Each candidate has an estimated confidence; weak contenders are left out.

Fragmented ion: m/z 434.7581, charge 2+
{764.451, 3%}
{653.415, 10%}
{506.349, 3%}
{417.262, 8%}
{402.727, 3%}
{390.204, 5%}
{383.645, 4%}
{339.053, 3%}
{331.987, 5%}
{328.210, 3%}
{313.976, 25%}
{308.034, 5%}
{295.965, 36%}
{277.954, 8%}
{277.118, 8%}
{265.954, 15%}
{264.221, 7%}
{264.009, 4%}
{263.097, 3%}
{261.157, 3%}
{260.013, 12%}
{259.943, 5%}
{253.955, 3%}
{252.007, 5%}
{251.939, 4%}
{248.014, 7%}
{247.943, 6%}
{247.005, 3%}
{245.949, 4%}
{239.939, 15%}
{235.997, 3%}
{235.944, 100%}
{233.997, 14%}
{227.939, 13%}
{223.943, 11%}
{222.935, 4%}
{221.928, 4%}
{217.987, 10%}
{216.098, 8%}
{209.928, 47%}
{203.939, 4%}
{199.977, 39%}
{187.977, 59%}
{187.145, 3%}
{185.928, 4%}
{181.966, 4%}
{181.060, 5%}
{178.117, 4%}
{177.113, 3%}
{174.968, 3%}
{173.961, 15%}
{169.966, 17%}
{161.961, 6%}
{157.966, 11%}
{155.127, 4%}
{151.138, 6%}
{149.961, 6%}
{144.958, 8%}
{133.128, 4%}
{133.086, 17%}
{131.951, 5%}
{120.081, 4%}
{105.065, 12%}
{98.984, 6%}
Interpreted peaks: y1 +K[+4.0251] at 151.14 | y2 +L at 264.22 | y4 +EI at 506.35 | y5 +F at 653.42 | b2 +SQ at 216.10 | y1-H2O at 133.13 | y6-NH3 at 764.45 | imm F at 120.08
Likeliest peptide: SQFEILK[+4.0251] (prob. 35%)
Observed mass: 867.502 Da

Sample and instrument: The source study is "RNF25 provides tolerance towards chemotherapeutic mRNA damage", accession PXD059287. This sample is of Homo sapiens origin. The study asks how cells tolerate RNA damage caused by the chemotherapeutic nucleoside analogue azacytidine, and identifies RNF25 as a resistance factor and GCN1/GCN2 as mediators of the integrated stress response. Triple-SILAC-labelled HAP1 cells of different genotypes (control AAVS, RNF25, GCN1 or GCN2 knockout) were treated with cytidine or azacytidine for 4 hours. Labels were pooled, and ubiquitylome (diGly) and phosphoproteome enrichments were analysed. Sample conditions: strain: HAP1; material: cells; dose: 5 µM; time: 4 hours; extract: diGly (ubiquitin remnant) peptide enrichment. Digestion of the proteins employed trypsin. Measured on Q Exactive Plus (HCD).